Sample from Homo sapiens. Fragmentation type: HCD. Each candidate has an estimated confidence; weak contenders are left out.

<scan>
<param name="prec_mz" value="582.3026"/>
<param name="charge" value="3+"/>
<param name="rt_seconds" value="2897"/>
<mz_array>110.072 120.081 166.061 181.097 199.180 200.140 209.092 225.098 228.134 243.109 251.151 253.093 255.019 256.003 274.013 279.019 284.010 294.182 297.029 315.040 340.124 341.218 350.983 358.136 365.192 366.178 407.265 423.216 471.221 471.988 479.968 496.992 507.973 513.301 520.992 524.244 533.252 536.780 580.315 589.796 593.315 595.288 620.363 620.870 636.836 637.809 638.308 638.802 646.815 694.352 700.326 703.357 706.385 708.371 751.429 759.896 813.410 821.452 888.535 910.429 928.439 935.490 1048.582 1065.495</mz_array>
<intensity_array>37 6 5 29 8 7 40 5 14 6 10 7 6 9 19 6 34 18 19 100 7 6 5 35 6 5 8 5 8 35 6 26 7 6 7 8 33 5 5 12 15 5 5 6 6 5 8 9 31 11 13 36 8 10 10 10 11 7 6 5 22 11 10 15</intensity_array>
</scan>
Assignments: 110.072 (immonium H) | 209.092 (b2-18) | 340.124 (y3-18) | 341.218 (ILN internal) | 358.136 (y3) | 365.192 (NIH internal) | 366.178 (IHD internal) | 471.221 (y4) | 524.244 (y9-18^2+) | 533.252 (y9^2+) | 589.796 (y10^2+) | 637.809 (y11-18^2+) | 638.308 (y11-17^2+) | 646.815 (y11^2+) | 694.352 (y12-18^2+) | 700.326 (y6) | 703.357 (y12^2+) | 759.896 (y13^2+) | 813.410 (y7) | 910.429 (y8-18) | 928.439 (y8) | 1065.495 (y9)
Possible peptides:
  EPILNIHDLTQIHSD | very strong, 99%
Molecular formula: C76H121N21O26; Monoisotopic mass: 1743.8792 Da; Matched intensity: 41%; Bond coverage: 10 of 14; Protein match: Proteasome activator complex subunit 3 (PSME3, P61289); Residues: 47-61; Species: Homo sapiens